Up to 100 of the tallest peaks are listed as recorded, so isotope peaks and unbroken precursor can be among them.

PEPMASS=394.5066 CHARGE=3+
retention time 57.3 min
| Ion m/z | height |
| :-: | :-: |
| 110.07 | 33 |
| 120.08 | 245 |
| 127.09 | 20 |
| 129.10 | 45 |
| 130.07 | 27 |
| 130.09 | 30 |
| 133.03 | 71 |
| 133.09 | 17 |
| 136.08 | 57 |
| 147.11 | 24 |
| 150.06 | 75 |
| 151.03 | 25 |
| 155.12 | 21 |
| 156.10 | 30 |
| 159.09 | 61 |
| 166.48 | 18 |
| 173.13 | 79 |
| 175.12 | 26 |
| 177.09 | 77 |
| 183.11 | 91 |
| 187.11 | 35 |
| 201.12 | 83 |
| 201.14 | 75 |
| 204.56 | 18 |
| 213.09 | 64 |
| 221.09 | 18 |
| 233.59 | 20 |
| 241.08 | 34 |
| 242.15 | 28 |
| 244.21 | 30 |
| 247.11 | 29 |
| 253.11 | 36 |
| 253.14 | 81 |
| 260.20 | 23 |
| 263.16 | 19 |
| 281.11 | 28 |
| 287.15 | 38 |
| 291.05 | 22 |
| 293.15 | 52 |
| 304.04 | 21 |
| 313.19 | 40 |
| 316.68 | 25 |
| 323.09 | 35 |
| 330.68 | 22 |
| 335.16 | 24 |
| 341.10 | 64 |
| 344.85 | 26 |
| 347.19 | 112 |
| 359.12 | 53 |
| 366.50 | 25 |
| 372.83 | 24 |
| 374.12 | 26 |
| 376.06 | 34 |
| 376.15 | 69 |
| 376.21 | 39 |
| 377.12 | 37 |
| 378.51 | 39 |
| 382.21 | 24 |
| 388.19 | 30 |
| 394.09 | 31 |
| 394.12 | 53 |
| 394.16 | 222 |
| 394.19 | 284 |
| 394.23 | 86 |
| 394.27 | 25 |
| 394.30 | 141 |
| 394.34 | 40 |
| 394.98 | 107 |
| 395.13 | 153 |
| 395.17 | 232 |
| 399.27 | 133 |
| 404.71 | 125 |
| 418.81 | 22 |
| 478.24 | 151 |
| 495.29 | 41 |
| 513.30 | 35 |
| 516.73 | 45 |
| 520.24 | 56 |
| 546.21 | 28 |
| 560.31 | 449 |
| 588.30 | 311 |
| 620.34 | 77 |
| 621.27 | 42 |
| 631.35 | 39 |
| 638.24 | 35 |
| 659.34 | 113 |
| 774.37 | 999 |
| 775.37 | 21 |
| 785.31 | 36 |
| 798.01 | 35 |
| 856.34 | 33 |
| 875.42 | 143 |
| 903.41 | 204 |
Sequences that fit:
1. FRFHADEEM: 98%
Calculated monoisotopic mass: 1180.4971 Da
Matched intensity: 39%
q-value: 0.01
Protein's organism: Homo sapiens
Stretches of unproven order: F1-H4
Peak assignments: 110.07: immonium H; 120.08: immonium F; 150.06: y1; 287.15: b2-NH3; 374.12: internal-DEE; 516.73: b8++; 560.31: a4; 588.30: b4; 631.35: a5; 659.34: b5; 774.37: b6; 775.37: b6 13C; 875.42: a7; 903.41: b7

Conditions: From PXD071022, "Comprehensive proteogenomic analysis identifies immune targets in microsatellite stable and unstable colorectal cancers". Material from Homo sapiens was analysed. Conditions of this sample: material: primary tumor tissue (colon); clinical group: colorectal adenocarcinoma; extract: HLA class I peptides (W6/32 immunoprecipitation). No protease was added before measurement. Source instrument: Orbitrap Ascend.